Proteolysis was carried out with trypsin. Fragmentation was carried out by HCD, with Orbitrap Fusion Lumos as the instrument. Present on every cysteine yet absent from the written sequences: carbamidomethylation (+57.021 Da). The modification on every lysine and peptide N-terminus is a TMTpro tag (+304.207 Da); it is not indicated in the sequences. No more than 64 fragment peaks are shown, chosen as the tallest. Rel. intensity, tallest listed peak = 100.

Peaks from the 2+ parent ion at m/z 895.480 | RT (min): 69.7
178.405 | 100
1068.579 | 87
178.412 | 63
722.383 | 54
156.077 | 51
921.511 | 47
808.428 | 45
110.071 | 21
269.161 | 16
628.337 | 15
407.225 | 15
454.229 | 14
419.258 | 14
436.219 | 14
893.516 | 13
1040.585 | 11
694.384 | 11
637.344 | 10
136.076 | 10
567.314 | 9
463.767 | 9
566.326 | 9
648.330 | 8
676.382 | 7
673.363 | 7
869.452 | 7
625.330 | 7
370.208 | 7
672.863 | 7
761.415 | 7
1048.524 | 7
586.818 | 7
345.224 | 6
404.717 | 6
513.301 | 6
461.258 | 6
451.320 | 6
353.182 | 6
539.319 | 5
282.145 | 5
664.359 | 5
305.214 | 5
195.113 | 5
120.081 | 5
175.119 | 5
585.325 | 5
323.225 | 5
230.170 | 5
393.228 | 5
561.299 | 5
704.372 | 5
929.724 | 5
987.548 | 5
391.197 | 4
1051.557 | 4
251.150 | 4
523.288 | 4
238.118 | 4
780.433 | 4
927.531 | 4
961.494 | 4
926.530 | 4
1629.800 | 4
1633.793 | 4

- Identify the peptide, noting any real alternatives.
  NFQNIFPPSATLH (0.99)

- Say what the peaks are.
  156.08 (y1); 269.16 (y2); 370.21 (y3); 625.33 (y6); 722.38 (y7); 869.45 (y8); 419.26 (b1); 566.33 (b2); 694.38 (b3); 808.43 (b4); 921.51 (b5); 1068.58 (b6); 251.15 (y2-H2O); 704.37 (y7-H2O); 1051.56 (b6-NH3); 780.43 (a4); 893.52 (a5); 1040.59 (a6); 195.11 (int PP); 282.15 (int PPS); 353.18 (int PPSA); 454.23 (int PPSAT); 567.31 (int PPSATL); 110.07 (imm. H); 120.08 (imm. F); 305.21 (whole tag)

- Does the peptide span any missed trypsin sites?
  No site was missed.

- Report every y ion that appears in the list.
  y1, y2, y3, y6, y7 and y8.

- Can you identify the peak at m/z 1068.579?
  The annotation at m/z 1068.579 is b6, which stands for the first 6 residues (NFQNIF), charge 1+.